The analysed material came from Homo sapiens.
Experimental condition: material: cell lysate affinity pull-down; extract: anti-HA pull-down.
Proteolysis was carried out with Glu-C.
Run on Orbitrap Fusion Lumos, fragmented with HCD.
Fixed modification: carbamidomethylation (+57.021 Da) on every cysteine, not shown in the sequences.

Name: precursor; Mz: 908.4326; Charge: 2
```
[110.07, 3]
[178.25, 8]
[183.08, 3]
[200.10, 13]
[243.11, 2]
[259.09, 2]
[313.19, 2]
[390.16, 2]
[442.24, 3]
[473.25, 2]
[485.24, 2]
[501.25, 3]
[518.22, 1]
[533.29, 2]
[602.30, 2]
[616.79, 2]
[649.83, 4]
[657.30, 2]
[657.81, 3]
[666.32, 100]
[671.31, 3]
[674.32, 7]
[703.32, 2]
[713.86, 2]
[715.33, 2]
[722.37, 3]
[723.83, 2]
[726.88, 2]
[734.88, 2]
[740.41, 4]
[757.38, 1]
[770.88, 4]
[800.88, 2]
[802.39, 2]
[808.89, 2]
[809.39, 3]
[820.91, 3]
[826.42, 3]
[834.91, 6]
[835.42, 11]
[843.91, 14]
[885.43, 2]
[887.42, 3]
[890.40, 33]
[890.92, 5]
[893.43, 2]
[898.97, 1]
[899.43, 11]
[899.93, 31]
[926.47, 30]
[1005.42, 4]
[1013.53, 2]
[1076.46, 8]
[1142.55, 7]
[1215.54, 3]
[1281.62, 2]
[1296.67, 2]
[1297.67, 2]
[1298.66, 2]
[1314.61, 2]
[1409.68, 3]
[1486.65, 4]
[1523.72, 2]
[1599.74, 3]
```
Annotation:
390.16: y(3)
518.22: y(4)
674.32: y(5)
890.40: y(7)
1005.42: y(8)
1076.46: y(9)
616.79: y(10)++
666.32: y(11)++
723.83: y(12)++
808.89: y(14)++
200.10: b(2)
313.19: b(3)
485.24: b(5)
740.41: b(7)
926.47: b(9)
1142.55: b(11)
1298.66: b(12)
649.83: b(12)++
713.86: b(13)++
770.88: b(14)++
834.91: b(15)++
259.09: y(2)-NH3
1215.54: y(10)-NH3
1314.61: y(11)-NH3
657.81: y(11)-NH3++
715.33: y(12)-NH3++
1486.65: y(13)-NH3
1599.74: y(14)-NH3
183.08: b(2)-NH3
1281.62: b(12)-NH3
1409.68: b(13)-NH3
1523.72: b(14)-NH3
899.43: prec-H2O++
899.93: prec-NH3++
243.11: int. QN
442.24: int. DVRA
501.25: int. SERQ
809.39: y(14)++ isotope
Rank 1: AQLGDVRADSERQNQE (high)
Modified residues: none; Precursor error: -0.0 ppm; Explained intensity: 79%; Bond coverage: 13 of 15; Protein match: Keratin, type I cytoskeletal 19 (KRT19, P08727); Species: Homo sapiens; Precursor neutral mass: 1814.851 Da; Order not shown by the fragments: A1-Q2, S10-E11